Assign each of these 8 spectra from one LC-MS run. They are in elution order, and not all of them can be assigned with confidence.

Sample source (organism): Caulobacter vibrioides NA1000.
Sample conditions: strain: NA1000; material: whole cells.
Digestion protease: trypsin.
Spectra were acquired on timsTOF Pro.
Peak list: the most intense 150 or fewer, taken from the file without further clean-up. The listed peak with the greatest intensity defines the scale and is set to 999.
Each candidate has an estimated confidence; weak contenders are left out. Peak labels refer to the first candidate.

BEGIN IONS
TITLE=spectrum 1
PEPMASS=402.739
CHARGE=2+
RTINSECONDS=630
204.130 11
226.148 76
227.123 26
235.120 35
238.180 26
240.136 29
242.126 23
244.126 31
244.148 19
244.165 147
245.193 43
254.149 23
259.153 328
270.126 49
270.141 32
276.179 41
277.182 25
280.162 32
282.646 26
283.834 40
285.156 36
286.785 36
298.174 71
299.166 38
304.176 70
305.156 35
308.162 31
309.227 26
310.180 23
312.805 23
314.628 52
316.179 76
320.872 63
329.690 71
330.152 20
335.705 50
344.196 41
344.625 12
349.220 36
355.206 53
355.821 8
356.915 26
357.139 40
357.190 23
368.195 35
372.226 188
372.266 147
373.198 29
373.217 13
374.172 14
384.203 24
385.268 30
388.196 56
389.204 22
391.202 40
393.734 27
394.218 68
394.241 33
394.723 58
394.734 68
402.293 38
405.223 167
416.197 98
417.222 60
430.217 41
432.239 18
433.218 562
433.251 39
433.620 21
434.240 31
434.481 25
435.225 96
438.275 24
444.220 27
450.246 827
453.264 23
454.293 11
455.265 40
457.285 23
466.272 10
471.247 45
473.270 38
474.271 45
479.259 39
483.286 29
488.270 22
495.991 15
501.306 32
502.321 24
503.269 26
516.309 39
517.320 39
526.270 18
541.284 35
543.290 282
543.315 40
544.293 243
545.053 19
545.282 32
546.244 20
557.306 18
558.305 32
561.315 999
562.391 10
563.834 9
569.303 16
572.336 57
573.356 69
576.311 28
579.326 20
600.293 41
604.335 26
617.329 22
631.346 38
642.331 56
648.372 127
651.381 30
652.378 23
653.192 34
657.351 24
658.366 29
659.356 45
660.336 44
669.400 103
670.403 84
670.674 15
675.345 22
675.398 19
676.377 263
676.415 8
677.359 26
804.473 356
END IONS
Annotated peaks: none
Top hit: not identified

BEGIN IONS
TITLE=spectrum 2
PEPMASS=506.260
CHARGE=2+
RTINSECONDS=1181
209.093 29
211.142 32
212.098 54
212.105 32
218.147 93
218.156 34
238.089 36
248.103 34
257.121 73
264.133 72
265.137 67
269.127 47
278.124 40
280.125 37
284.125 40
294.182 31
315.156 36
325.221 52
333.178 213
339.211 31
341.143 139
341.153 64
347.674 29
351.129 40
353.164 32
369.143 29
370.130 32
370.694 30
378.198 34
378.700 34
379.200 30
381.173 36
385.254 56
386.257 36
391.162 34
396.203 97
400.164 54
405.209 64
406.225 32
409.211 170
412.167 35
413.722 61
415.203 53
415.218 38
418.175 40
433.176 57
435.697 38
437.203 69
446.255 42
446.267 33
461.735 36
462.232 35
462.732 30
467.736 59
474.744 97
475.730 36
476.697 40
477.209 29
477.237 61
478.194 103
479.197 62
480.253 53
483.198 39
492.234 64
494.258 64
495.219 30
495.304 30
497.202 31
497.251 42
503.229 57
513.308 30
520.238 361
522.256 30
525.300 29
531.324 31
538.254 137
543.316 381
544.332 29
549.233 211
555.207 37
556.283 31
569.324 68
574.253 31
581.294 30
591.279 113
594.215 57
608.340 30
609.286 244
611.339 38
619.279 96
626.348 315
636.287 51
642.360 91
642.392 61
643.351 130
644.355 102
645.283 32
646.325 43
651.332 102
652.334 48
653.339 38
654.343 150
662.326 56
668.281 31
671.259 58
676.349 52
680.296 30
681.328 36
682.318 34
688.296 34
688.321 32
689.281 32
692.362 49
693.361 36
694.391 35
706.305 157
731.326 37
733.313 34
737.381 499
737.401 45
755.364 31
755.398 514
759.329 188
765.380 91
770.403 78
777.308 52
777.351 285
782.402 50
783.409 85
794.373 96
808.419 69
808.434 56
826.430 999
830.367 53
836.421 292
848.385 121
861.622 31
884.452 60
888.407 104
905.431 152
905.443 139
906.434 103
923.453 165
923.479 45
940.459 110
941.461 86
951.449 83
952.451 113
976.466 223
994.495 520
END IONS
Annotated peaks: none
Top hit: no confident match

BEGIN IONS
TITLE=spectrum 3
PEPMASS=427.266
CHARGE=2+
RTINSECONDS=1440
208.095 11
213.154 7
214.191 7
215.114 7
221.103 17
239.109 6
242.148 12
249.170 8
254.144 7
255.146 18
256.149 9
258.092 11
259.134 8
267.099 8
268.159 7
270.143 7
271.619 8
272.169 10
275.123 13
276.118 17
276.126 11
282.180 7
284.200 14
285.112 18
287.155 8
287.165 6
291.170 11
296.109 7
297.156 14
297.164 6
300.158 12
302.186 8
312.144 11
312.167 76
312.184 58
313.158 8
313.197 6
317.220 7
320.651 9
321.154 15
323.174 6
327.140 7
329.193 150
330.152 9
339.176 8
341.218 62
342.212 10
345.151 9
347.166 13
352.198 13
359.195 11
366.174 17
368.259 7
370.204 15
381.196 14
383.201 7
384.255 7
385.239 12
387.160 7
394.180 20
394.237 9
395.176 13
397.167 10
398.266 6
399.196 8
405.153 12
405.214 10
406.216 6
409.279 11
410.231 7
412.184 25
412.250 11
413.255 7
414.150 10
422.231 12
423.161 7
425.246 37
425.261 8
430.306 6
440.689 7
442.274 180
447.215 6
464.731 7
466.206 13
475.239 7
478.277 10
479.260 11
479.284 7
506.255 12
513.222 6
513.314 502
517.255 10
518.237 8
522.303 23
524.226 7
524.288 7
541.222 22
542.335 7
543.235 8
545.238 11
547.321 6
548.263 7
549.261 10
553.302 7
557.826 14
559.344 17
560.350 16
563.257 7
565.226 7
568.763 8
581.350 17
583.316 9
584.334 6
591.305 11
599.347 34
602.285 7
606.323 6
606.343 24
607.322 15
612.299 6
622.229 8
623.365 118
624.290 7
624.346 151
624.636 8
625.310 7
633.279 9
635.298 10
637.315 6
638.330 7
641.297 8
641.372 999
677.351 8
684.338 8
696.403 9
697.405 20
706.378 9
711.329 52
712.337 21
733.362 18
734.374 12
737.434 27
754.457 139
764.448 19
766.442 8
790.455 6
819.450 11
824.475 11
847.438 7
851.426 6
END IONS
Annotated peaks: none
Top hit: unassigned
Seems to contain ions of: HHHEVAPAQHELGLK, 4+, precursor 426.47. Ions: b2 275.123; y3 317.220; b3 412.184; y4 430.306; y5 559.344; y6 696.403; b6 711.329

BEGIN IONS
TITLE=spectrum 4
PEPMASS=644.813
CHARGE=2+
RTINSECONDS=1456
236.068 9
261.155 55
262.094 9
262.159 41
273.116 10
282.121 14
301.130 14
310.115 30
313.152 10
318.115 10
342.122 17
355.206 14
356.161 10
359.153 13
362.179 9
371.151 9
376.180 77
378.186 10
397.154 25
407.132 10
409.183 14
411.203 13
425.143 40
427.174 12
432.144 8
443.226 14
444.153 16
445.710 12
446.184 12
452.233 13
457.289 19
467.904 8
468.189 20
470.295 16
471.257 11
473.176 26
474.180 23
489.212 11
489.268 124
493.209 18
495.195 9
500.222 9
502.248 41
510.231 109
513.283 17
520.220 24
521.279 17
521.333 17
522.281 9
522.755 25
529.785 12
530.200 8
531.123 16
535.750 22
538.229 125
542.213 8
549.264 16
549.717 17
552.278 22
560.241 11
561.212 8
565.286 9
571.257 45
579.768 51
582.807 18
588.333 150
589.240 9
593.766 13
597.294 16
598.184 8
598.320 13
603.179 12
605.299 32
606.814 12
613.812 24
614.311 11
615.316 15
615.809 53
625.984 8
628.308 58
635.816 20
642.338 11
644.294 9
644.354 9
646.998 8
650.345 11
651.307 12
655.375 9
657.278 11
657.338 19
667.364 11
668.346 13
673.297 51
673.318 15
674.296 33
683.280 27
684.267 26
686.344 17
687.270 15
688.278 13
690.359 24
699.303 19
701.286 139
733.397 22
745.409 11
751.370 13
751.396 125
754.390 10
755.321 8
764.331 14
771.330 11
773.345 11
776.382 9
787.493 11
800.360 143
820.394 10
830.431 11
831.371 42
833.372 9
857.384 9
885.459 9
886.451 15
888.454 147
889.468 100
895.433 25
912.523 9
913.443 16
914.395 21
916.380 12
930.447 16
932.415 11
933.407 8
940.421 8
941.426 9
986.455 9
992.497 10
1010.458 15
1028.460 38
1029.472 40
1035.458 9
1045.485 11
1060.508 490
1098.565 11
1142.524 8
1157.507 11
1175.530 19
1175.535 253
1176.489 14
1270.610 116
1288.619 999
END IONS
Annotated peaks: none
Top hit: no peptide assigned

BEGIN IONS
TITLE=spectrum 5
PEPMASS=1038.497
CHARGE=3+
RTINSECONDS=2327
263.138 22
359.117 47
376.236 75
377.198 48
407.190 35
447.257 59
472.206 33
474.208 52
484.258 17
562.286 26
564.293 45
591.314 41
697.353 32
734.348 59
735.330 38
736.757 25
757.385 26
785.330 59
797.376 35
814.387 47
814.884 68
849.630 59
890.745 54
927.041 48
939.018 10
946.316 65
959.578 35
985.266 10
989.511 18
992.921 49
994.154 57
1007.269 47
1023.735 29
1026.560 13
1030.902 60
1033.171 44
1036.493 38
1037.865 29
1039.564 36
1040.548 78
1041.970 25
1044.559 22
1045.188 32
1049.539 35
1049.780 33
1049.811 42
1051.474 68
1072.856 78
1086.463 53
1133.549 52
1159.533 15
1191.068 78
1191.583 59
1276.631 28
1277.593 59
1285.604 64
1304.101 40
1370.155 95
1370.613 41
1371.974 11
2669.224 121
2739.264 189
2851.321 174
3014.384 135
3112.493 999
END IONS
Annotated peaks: none
Top hit: no confident match

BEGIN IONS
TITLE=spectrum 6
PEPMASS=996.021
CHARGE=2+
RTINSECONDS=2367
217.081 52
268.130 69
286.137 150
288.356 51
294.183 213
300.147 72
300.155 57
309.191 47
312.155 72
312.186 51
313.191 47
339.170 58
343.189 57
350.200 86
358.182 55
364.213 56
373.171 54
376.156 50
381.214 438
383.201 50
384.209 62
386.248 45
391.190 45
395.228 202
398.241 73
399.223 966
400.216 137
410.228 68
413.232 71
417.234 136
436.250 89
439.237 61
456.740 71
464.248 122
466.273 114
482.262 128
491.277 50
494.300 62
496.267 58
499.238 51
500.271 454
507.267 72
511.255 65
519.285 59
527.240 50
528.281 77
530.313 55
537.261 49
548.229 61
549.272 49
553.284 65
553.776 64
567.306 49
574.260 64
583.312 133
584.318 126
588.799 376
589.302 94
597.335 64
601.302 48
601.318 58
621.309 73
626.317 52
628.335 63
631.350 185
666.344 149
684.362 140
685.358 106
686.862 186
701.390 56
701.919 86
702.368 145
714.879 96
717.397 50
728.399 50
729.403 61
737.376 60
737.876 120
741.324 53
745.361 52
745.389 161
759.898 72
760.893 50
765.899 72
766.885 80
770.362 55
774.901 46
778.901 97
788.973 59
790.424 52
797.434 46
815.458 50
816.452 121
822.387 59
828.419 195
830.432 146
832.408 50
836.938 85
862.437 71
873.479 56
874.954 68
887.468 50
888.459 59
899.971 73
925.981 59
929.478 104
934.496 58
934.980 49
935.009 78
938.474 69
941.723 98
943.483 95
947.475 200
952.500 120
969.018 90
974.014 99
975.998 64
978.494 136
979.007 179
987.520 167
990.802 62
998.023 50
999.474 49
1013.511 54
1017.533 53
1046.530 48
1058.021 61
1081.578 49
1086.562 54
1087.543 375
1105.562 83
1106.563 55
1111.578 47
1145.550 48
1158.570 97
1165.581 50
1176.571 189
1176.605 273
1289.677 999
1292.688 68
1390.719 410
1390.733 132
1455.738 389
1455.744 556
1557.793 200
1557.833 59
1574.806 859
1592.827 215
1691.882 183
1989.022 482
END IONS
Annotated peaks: none
Top hit: no reliable match

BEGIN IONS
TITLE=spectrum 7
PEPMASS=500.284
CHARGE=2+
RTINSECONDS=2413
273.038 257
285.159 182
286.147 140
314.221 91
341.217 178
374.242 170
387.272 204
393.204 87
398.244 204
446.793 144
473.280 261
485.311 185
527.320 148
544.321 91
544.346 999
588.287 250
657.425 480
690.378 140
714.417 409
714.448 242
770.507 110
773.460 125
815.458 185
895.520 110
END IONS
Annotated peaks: none
Top hit: none found

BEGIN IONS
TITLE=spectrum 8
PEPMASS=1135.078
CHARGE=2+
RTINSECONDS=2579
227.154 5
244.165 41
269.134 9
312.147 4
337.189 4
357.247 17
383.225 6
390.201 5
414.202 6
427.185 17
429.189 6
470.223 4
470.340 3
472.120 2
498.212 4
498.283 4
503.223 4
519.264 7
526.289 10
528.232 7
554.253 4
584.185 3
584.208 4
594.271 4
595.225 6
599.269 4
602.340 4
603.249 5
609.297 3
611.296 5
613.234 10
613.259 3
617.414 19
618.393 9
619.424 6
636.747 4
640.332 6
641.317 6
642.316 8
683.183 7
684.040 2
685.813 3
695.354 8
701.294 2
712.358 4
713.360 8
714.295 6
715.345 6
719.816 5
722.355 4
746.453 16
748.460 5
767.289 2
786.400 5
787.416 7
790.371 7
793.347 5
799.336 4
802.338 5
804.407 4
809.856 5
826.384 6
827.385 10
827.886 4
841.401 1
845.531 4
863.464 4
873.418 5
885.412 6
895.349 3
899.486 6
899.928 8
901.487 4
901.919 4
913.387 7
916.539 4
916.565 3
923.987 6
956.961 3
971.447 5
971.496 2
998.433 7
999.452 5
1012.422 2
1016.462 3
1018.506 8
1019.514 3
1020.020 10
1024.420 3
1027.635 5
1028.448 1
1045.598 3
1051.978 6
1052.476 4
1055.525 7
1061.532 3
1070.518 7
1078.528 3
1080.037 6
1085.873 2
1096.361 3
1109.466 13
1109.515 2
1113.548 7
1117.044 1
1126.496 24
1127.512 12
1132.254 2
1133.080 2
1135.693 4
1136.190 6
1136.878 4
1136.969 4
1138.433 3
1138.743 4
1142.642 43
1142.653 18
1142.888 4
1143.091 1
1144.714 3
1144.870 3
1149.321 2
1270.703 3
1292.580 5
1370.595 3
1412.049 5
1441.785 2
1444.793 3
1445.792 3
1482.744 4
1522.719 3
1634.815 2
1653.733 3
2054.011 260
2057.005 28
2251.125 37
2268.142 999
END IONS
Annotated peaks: none
Top hit: unidentified
Seems to contain ions of: ITPDVDADGNQPEAVEFLIPK, 2+, precursor 1134.57. Ions: y2 244.165; y3 357.247; b5 526.289; b6 641.317; y9 1045.598; b11 1126.496; y10 1142.642; y11 1270.703; y19 2054.011